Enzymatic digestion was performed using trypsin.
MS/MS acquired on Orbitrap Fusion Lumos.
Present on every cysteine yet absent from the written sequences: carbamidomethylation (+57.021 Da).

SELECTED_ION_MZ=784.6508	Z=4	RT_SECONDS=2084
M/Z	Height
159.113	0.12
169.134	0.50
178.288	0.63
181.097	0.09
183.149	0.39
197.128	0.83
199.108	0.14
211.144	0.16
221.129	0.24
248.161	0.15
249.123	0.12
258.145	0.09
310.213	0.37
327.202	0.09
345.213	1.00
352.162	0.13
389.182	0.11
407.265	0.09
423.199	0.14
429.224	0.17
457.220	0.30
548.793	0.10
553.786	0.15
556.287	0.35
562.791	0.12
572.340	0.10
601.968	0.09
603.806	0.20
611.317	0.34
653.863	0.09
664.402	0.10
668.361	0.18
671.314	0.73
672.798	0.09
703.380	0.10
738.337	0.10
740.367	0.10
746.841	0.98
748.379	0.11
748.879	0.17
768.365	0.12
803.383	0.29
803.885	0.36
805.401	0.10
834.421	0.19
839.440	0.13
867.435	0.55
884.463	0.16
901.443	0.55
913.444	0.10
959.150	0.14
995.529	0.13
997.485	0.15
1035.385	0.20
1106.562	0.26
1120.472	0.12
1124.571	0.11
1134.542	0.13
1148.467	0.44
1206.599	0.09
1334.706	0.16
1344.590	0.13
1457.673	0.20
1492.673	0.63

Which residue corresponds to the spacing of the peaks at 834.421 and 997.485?
Peak-to-peak difference 163.064; matches tyrosine (Y), residue mass 163.063.

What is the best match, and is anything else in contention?
1. TFAHVDPVKEPIPVIPTCHYMMGGIPTK - almost certain

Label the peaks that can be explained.
169.134 internal-PV-CO
181.097 internal-PT-H2O
183.149 internal-PI-CO
197.128 internal-PV
199.108 internal-PT
211.144 internal-PI
221.129 a2
248.161 y2
249.123 b2
258.145 internal-KE
310.213 internal-IPV
327.202 y3-H2O
345.213 y3
352.162 internal-HVD
407.265 internal-PIPV
423.199 internal-AHVD
429.224 a4
457.220 b4
553.786 b10-H2O 2+
556.287 b5
562.791 b10 2+
572.340 y6
611.317 b11 2+
664.402 internal-PVKEPI
671.314 b6
703.380 y7
740.367 a7
746.841 y13 2+
768.365 b7
803.383 y14 2+
803.885 y14 2+ isotope
834.421 y8
839.440 a8
867.435 b8
901.443 y16 2+
995.529 b9
997.485 y9
1106.562 b10-H2O
1124.571 b10
1134.542 y10
1334.706 b12
1492.673 y13